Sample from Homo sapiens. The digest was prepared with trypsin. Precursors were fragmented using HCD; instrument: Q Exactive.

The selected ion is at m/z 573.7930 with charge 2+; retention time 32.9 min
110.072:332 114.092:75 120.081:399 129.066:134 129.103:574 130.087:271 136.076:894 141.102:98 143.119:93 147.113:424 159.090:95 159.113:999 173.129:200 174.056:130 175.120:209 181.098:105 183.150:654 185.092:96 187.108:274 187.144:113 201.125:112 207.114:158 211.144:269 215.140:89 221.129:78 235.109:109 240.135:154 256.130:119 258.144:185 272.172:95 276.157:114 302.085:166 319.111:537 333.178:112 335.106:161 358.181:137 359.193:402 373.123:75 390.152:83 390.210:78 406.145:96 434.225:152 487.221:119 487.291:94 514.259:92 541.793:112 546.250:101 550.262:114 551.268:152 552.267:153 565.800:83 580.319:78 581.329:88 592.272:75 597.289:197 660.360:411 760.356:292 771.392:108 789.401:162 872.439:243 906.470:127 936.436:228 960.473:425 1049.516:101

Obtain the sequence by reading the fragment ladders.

Since the precursor at m/z 573.7930 has charge 2+, its neutral mass is 1145.571 Da.

The y series is read from the C-terminus and starts from water plus a proton (19.018):
y1 147.113: +128.095 = K
y2 276.157: +129.044 = E
y ion 660.360: +384.203 = a gap that this step does not resolve
y ion 789.401: +129.041 = E
y ion 936.436: +147.035 = M(+15.99)
y ion 1049.516: +113.080 = L/I
From the last y ion to the whole peptide (MH+): 97.06 = P

b series, reading in from the N-terminus, initial value a proton (1.007):
b2 211.144: +210.137 = a gap that fits L/I + P (order open)
b3 358.181: +147.037 = M(+15.99)
b4 487.221: +129.040 = E

Putting the steps together: PLM[+15.9949]E<gap 384.203>EK. This is not a full sequence. Each L may be isoleucine.

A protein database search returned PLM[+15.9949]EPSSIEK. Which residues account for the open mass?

- PSSI: calculated 384.201, observed 384.203
Calculated mass 1145.564 Da; observed 1145.571 Da.

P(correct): 99%
Interpreted peaks: 129.103 -> y1-H2O, 130.087 -> y1-NH3, 147.113 -> y1, 183.150 -> a2, 211.144 -> b2, 258.144 -> y2-H2O, 276.157 -> y2, 358.181 -> b3, 487.221 -> b4, 541.793 -> p-CH4SO^2, 660.360 -> y6, 771.392 -> y7-H2O, 789.401 -> y7, 872.439 -> y8-CH4SO, 936.436 -> y8, 1049.516 -> y9